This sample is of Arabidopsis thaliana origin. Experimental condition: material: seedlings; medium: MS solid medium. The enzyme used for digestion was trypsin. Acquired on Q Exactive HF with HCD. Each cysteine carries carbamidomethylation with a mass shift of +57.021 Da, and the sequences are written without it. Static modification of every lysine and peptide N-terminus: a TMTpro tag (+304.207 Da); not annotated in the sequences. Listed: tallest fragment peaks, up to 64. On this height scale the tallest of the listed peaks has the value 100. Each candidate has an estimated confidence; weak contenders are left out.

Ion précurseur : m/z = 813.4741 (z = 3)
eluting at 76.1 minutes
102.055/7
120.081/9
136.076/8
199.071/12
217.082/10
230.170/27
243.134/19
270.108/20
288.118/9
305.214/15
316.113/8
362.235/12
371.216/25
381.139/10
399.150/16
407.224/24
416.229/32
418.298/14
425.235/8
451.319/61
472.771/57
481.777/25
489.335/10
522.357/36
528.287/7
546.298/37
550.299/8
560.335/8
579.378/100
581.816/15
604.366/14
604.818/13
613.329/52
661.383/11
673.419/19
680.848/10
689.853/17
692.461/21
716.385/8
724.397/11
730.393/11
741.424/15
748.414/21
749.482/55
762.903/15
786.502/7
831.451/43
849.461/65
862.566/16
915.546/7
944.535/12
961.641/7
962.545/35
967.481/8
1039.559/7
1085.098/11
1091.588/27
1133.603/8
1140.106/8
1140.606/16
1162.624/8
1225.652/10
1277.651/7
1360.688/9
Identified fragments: 451.32 [y1+ +K] | 522.36 [y2+ +A] | 579.38 [y3+ +G] | 692.46 [y4+ +I] | 749.48 [y5+ +G] | 862.57 [y6+ +I] | 961.64 [y7+ +V] | 418.30 [b1+ +L] | 489.34 [b2+ +A] | 604.37 [b3+ +D] | 661.38 [b4+ +G] | 748.41 [b5+ +S] | 849.46 [b6+ +T] | 962.55 [b7+ +I] | 1091.59 [b8+ +E] | 1162.62 [b9+ +A] | 1277.65 [b10+ +D] | 831.45 [b6-H2O+] | 944.54 [b7-H2O+] | 1360.69 [b11-H2O+] | 199.07 [int. DT-H2O] | 217.08 [int. DT] | 243.13 [int. IE] | 270.11 [int. ADT-H2O] | 288.12 [int. ADT] | 316.11 [int. EAD] | 102.06 [imm(E)] | 305.21 [tag ion]
Putative IDs: {"LADGSTIEADTVVIGIGAK": "99%"}
Mods: only the fixed ones
Theoretical neutral mass: 2437.3925 Da
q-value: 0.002
Neutral mass: 2437.400 Da